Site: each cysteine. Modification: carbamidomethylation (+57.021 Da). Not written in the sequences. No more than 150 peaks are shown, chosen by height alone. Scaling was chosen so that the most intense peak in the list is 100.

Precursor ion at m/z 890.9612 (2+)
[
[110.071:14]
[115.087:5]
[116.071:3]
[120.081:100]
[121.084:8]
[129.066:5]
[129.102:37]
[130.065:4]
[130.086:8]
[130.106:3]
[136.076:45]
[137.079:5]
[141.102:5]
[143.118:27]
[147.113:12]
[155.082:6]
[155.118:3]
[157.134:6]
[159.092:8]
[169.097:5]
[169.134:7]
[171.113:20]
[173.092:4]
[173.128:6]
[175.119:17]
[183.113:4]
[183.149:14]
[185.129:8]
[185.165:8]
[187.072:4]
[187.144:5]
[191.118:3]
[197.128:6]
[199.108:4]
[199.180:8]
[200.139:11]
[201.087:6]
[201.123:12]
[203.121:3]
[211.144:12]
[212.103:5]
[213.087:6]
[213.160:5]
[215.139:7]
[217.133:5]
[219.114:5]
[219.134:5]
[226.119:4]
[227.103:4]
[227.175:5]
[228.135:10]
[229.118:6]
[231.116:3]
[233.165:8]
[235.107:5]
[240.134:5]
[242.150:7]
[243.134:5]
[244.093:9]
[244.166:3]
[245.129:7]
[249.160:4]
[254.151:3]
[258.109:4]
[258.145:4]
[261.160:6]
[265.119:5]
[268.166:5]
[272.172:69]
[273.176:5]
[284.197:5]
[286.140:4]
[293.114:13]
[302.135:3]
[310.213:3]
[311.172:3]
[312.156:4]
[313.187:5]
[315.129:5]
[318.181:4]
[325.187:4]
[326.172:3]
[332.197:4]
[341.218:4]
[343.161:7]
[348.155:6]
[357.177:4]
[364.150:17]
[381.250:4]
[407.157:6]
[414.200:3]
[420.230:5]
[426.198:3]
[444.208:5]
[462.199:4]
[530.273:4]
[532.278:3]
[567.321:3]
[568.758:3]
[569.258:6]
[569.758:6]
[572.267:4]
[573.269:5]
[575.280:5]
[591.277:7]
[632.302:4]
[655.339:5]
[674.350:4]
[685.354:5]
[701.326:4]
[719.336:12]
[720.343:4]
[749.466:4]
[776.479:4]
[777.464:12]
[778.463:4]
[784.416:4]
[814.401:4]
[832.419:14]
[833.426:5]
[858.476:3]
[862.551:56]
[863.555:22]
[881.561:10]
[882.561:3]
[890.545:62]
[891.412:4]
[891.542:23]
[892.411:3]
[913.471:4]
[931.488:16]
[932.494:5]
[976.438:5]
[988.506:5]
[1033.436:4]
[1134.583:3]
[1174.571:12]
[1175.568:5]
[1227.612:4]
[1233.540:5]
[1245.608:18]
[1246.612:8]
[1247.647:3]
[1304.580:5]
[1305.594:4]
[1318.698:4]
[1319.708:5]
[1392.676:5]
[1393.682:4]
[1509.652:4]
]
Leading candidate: FSGDLAGALVGADAFIGIS (99%)
Mods: none; Elemental formula: C81H125N19O26; Monoisotopic mass: 1779.9043 Da; Error: +2.0 ppm; Share of listed intensity explained: 28%; Bonds covered: 11 of 18; Measured neutral mass: 1779.908 Da; Specificity: one end was not made by the enzyme
What each peak is: 120.081 immonium F; 121.084 immonium F isotope; 201.123 y2-H2O; 219.134 y2; 228.135 int VGA; 235.107 b2; 242.150 int LAG; 244.093 int GAD; 258.109 int ADA; 258.145 y3-H2O; 284.197 int ALV; 286.140 int GDL; 313.187 int LAGA; 315.129 int GADA; 318.181 int FIG; 332.197 int AFI; 341.218 int GALV; 343.161 int VGAD; 357.177 int GDLA; 407.157 b4; 573.269 b6-H2O; 591.277 b6; 701.326 b8-H2O; 719.336 b8; 720.343 b8 isotope; 814.401 b9-H2O; 832.419 b9; 833.426 b9 isotope; 913.471 b10-H2O; 931.488 b10; 932.494 b10 isotope; 988.506 b11; 1174.571 b13; 1175.568 b13 isotope; 1227.612 b14-H2O; 1245.608 b14; 1246.612 b14 isotope; 1392.676 b15; 1393.682 b15 isotope

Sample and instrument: Proteins were proteolysed with trypsin. For these measurements the instrument was Orbitrap Exploris 480 and fragmentation was done by HCD.